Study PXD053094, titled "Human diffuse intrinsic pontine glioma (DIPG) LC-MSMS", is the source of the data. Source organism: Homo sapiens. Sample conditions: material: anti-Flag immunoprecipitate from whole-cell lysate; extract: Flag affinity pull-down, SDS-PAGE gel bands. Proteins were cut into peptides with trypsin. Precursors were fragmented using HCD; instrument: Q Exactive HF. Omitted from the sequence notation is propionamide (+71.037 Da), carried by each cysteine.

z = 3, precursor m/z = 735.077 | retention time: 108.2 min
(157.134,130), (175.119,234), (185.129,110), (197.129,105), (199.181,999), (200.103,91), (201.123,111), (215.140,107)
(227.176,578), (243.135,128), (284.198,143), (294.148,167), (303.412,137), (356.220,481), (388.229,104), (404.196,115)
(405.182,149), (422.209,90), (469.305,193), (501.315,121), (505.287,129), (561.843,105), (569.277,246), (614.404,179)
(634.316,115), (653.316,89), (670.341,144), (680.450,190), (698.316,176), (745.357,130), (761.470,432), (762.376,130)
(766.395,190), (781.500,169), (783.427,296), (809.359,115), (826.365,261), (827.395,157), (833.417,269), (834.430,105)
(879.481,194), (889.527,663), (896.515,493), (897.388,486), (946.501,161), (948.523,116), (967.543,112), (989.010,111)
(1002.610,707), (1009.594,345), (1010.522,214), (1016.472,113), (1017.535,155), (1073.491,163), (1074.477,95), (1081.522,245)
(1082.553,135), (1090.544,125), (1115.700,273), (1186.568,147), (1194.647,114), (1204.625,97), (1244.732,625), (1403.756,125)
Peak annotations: 294.148 y2, 422.209 y3, 569.277 y4, 698.316 y5, 826.365 y6, 1081.522 y9, 989.010 y17^2+, 227.176 b2, 783.427 b7, 896.515 b8, 1009.594 b9, 404.196 y3-H2O, 405.182 y3-NH3, 634.316 y5-CH4SO, 762.376 y6-CH4SO, 809.359 y6-NH3, 833.417 y7-CH4SO, 946.501 y8-CH4SO, 1017.535 y9-CH4SO, 1403.756 y12-NH3, 766.395 b7-NH3, 879.481 b8-NH3, 199.181 a2, 356.220 internal-ELL, 469.305 internal-ELLL
Putative IDs:
- LILNEAELLLALAQEFQM[Oxidation]K [almost certain, 99%]
PTMs: oxidation on M18
Monoisotopic mass: 2202.1970 Da
Matched intensity: 46%
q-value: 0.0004
From protein: Protein O-linked-mannose beta-1,4-N-acetylglucosaminyltransferase 2 (POMGNT2, Q8NAT1)
Location: 299-317
Neutral mass: 2202.209 Da
Residues the ladder does not order: L3-E7, A11-A13, M18-K19